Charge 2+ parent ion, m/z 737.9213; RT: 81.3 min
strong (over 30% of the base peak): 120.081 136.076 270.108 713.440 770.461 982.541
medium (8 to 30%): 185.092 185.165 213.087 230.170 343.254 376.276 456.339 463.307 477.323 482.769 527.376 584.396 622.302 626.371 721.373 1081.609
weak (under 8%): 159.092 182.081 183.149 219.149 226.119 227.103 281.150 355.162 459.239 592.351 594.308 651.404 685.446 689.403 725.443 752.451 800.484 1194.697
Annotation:
182.081 y1
281.150 y2
343.254 b1
456.339 b2
527.376 b3
584.396 b4
713.440 b5
770.461 b6
982.541 b8
1081.609 b9
1194.697 b10
752.451 b6-18
685.446 a5
185.092 PD-28 internal
213.087 PD internal
270.108 GPD internal
136.076 immonium Y
230.170 intact tag
Proposed sequence: (tmt)-LLAGEGPDVLVY
Posterior probability: 99%
Runners-up: nothing close
Molecular formula: C66[13C]4H112N13[15N]O20
Theoretical neutral mass: 1473.8282 Da
Precursor error: -0.1 ppm
Explained intensity: 68%
Backbone bonds with an ion: 10 of 11
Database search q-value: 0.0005
Protein's organism: Homo sapiens
Precursor neutral mass: 1473.828 Da
Peptide ends: one end was not made by the enzyme
Order not fixed by the main ion series: P7-D8

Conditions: The sample was obtained from Homo sapiens. Sample conditions: strain: HEK293; material: cell lysate; treatment: anti-myc co-immunoprecipitation (PMP22 bait); extract: anti-myc immunoprecipitate; method: TMT 6-plex, MudPIT LC-MS/MS. Proteins were digested with trypsin. Fragmentation by HCD.